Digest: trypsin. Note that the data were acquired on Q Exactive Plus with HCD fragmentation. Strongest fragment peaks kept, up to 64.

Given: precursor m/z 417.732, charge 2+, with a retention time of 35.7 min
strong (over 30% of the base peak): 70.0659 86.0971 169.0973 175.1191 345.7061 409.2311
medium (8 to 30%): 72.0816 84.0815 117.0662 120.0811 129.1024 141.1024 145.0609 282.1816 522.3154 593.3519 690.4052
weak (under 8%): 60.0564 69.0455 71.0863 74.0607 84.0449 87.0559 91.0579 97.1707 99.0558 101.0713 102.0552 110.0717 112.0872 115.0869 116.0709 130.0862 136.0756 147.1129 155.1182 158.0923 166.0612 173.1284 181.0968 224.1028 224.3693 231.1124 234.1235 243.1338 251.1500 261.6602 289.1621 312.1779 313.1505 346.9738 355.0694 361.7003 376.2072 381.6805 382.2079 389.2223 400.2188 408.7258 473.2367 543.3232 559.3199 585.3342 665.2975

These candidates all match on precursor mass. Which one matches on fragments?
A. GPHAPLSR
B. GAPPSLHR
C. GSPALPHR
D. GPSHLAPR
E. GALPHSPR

Answer: C (GSPALPHR). Matched b and y ions by option: 3 for A, 3 for B, 11 for C, 3 for D and 2 for E.

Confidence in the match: 99%
Marked peaks:
345.71	y6++
409.23	y3
175.12	y1
70.07	imm. P
169.10	internal PA
86.10	imm. L/I
522.32	y4
593.35	y5
141.10	internal PA-CO
282.18	internal PAL
117.07	a2
145.06	b2
690.41	y6
110.07	imm. H
313.15	b4
408.73	prec-H2O++
224.10	b3-H2O
112.09	imm. R-NH3
158.09	y1-NH3
312.18	y2
261.66	y4++
389.22	y7++